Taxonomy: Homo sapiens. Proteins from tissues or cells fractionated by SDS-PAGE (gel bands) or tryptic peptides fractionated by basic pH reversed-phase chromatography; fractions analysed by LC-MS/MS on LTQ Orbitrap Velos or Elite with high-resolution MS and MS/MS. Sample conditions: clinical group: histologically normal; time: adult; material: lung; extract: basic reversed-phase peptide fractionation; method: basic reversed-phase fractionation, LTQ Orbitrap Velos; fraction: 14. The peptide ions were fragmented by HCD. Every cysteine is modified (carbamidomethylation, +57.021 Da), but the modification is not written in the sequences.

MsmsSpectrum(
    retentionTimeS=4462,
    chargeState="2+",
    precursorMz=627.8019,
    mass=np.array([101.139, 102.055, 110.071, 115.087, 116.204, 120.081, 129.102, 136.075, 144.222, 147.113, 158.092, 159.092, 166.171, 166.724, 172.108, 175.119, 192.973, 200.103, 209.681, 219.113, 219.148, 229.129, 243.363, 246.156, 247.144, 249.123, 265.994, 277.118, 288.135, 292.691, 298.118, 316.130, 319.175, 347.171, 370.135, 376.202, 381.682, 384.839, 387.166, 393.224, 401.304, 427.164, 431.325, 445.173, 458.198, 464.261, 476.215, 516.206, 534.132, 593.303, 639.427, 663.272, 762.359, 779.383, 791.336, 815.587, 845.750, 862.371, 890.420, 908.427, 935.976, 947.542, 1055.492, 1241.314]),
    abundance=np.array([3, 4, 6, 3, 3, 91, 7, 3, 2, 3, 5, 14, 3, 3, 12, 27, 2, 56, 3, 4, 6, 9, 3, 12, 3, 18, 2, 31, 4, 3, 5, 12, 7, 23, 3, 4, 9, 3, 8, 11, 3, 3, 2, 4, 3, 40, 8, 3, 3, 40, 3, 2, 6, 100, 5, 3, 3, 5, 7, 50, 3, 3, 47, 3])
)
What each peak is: 175.119 y1 +R | 246.156 y2 +A | 393.224 y3 +F | 464.261 y4 +A | 593.303 y5 +E | 779.383 y6 +W | 908.427 y7 +E | 1055.492 y8 +F | 200.103 b2 +[Carbamyl]-GV | 347.171 b3 +F | 476.215 b4 +E | 791.336 b6 +WE | 862.371 b7 +A | 158.092 y1-NH3 | 229.129 y2-NH3 | 376.202 y3-NH3 | 762.359 y6-NH3 | 381.682 y6-NH3²⁺ | 890.420 y7-H2O | 172.108 a2 | 319.175 a3 | 219.113 int AF | 219.148 int VF-CO | 247.144 int VF | 249.123 int FE-CO | 277.118 int FE | 288.135 int EW-CO | 298.118 int EW-H2O | 316.130 int EW | 387.166 int WEA | 427.164 int EWE-H2O | 445.173 int EWE | 516.206 int EWEA | 102.055 imm(E) | 120.081 imm(F) | 159.092 imm(W)
Top hit: [Carbamyl]-GVFEWEAFAR
How sure: firm
Not ruled out: n/a
PTMs: carbamylation on the N-terminus; Calculated mass: 1253.5829 Da; Mass error: +5.0 ppm; Share of listed intensity explained: 89%; Protein match: Phosphoglycerate kinase 1 (PGK1, P00558); Position in protein: 341-350; Taxon: Homo sapiens; Residues whose order the peaks leave open: G1-V2